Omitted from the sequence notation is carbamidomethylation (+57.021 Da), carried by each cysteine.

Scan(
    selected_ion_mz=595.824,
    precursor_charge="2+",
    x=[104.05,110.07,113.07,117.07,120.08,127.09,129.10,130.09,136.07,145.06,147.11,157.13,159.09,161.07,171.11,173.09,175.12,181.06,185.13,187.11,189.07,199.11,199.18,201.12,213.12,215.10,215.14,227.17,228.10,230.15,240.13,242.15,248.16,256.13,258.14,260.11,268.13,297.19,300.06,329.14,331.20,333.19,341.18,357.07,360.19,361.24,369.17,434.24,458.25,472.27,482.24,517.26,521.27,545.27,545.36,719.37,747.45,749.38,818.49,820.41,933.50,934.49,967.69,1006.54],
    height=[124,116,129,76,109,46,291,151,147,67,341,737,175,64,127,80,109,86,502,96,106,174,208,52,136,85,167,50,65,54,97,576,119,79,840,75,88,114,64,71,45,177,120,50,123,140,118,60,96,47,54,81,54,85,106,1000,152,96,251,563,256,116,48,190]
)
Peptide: SGLLTPTSTWK (confidence 99%)
Molecular formula: C54H87N13O17; Matched intensity: 41%; Bond coverage: 8 of 10; Order not shown by the fragments: S1-G2, P6-T7
Peak identities: 117.07 a2, 129.10 y1-H2O, 130.09 y1-NH3, 145.06 b2, 147.11 y1, 159.09 imm W, 230.15 a3, 240.13 b3-H2O, 258.14 b3, 333.19 y2, 360.19 y6 2+, 434.24 y3, 458.25 y8-H2O 2+, 472.27 b5, 521.27 y4, 719.37 y6, 820.41 y7, 933.50 y8

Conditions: Digestion: trypsin. Recorded on Q Exactive. Processing: isotope clusters collapsed and converted to charge 1; other peaks left as measured.